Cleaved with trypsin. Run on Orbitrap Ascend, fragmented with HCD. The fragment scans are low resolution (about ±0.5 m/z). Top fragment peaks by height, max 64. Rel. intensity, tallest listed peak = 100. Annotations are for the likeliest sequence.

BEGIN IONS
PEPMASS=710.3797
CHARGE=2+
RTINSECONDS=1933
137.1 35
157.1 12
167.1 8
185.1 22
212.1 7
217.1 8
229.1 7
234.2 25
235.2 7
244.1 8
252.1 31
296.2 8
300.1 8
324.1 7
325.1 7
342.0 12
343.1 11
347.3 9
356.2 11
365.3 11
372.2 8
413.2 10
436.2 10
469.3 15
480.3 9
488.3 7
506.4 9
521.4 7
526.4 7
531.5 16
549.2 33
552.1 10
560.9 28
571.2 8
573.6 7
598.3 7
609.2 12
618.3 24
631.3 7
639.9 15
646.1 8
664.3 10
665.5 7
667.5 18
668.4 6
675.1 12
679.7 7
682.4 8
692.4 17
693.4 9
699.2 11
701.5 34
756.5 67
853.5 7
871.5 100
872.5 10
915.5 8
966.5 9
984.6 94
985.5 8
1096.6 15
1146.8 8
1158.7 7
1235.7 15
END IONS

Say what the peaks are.
- 157.1: a2+
- 167.1: b2-H2O+ or y1-H2O+
- 185.1: y1+ or b2+
- 300.1: b3+
- 356.2: y3+
- 436.2: b4+
- 469.3: y4+
- 521.4: a5+
- 531.5: b5-H2O+
- 549.2: b5+
- 560.9: y10++
- 598.3: y5+
- 618.3: y11++ or b12++
- 664.3: b6+
- 675.1: y12++
- 682.4: y6-NH3+
- 699.2: y6+
- 701.5: precursor-H2O++
- 756.5: y7+
- 853.5: y8-H2O+
- 871.5: y8+
- 872.5: y8+ M+1
- 966.5: y9-H2O+
- 984.6: y9+
- 985.5: y9+ M+1
- 1235.7: y11+ or b12+

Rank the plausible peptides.
ALDK[+8.0142]LDGTEINGR[+10.0083] [0.99]

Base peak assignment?
That peak, m/z 871.5, is y8+: the last 8 residues (DGTEINGR), charge 1+.

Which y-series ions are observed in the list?
y3, y4, y5, y6, y7, y8, y9, y10 and y12.

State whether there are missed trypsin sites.
No site was missed.